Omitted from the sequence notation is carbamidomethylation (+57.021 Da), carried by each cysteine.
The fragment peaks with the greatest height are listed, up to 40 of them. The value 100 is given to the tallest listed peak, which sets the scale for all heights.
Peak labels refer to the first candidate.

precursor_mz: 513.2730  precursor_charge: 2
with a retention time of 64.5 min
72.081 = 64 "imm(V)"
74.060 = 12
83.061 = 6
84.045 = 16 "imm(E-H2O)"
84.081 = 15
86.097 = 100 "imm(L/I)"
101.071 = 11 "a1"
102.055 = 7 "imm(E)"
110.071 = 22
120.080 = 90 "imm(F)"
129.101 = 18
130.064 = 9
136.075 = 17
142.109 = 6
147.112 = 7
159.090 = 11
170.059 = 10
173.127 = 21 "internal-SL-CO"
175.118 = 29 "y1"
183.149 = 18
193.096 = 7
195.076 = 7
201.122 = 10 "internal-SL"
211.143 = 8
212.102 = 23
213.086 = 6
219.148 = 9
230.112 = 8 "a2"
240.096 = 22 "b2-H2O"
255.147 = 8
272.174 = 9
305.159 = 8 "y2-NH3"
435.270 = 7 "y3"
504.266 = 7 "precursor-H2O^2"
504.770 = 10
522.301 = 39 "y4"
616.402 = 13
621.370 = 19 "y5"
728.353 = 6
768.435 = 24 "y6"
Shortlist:
#1 QEFVSLFR	0.99
Elemental formula: C48H72N12O13
Theoretical neutral mass: 1024.5342 Da
Mass error: -2.7 ppm
Explained intensity: 65%
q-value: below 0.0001
Taxon: Nitrospira moscoviensis
Order taken from the database: Q1-E2, L6-F7

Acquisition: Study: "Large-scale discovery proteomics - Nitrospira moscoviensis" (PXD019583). Origin (species): Nitrospira moscoviensis. Cleaved with trypsin. Mass spectrometer used: Q Exactive.